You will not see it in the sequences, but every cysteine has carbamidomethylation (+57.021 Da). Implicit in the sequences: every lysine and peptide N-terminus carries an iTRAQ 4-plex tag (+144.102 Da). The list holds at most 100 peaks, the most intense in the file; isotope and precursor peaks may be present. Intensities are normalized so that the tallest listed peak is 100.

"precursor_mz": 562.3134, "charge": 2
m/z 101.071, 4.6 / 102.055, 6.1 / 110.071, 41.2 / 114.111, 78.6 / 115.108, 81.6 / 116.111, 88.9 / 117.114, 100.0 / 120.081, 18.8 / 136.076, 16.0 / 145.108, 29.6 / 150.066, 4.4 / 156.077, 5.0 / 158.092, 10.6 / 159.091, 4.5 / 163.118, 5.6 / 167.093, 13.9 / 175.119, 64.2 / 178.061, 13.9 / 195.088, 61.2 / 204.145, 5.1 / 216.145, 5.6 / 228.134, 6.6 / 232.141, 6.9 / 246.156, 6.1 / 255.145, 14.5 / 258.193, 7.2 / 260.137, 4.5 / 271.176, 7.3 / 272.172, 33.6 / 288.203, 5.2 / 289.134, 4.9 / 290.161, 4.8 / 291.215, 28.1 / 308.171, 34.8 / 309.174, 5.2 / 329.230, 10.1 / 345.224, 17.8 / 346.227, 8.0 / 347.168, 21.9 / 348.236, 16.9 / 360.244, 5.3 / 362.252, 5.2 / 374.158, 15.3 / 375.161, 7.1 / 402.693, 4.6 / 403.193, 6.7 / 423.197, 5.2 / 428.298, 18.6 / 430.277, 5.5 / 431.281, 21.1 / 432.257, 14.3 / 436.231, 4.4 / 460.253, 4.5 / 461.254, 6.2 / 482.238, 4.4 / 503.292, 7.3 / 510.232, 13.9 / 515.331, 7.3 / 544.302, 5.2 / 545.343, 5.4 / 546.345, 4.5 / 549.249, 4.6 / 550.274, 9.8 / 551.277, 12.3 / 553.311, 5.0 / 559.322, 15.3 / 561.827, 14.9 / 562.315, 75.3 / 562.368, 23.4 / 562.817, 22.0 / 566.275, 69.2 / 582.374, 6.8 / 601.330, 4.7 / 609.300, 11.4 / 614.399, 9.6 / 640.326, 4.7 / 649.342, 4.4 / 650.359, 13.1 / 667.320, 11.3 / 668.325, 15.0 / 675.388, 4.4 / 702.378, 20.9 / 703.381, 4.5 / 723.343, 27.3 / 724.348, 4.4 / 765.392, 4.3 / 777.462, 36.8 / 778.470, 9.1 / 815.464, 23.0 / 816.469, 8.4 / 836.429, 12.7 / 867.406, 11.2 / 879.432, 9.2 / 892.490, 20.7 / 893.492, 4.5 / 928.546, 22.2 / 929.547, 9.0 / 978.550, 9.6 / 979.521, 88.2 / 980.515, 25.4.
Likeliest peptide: SDYVNLIR
Posterior probability: 99%
PTMs: only the fixed ones | Theoretical neutral mass: 1122.6155 Da | Mass error: -2.9 ppm | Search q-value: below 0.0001 | Protein match: Cerebral dopamine neurotrophic factor (Cdnf, Q8CC36) | Neutral mass: 1122.612 Da
Fragment ions: 175.119 is y1 | 288.203 is y2 | 515.331 is y4 | 614.399 is y5 | 777.462 is y6 | 892.490 is y7 | 232.141 is b1 | 347.168 is b2 | 510.232 is b3 | 609.300 is b4 | 723.343 is b5 | 836.429 is b6 | 158.092 is y1-NH3 | 271.176 is y2-NH3 | 204.145 is a1 | 482.238 is a3 | 553.311 is precursor-H2O²⁺ | 562.315 is precursor²⁺ | 136.076 is imm(Y) | 145.108 is tag ion | 114.111 is reporter ion | 115.108 is reporter ion | 116.111 is reporter ion | 117.114 is reporter ion | 562.817 is precursor²⁺ 13C | 724.348 is b5 13C | 778.470 is y6 13C | 893.492 is y7 13C

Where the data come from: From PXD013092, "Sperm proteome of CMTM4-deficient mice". The sample was taken from Mus musculus. The sample: material: sperm; itraq mix: Cmtm4 knockout and wild type. The peptides come from proteins digested with trypsin. Note that the instrument was Q Exactive.